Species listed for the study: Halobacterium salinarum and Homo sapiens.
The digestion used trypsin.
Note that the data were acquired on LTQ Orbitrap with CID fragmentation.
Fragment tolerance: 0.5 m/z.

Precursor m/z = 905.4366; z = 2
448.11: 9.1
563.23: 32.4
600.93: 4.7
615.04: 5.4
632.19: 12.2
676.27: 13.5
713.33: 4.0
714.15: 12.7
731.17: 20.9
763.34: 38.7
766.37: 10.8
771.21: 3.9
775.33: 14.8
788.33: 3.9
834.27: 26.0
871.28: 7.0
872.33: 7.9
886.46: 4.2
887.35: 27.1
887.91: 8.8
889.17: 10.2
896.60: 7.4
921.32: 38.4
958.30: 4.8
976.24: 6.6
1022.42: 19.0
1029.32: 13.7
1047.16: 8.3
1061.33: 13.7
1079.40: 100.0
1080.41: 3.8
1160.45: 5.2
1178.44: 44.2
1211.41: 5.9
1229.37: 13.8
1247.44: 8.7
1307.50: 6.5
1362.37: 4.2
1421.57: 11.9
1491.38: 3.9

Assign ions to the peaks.
1079.40 y(11), 1178.44 y(12), 763.34 y(7), 921.32 y(9), 563.23 y(5), 834.27 y(8), 731.17 b(6), 1022.42 y(10), 775.33 y(15)^2+, 1229.37 b(12)-H2O, 1029.32 b(10)-H2O, 1061.33 y(11)-H2O, 676.27 y(6), 714.15 b(6)-NH3, 632.19 b(5), 1421.57 y(14), 766.37 y(15)-H2O^2+, 448.11 y(4), 1247.44 b(12), 872.33 b(8)-NH3, 871.28 b(8)-H2O, 976.24 b(9), 1307.50 y(13), 615.04 b(5)-NH3, 1160.45 y(12)-H2O, 958.30 b(9)-H2O, 713.33 b(6)-H2O, 771.21 b(7)-NH3, 788.33 b(7), 1080.41 y(11) isotope

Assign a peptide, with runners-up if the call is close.
FLQNEVGTSASIDESGR (very high, 99%)

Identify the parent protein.
Translation initiation factor 2 subunit beta (eif2b, Q9HQ97, Halobacterium salinarum), residues 60 to 76.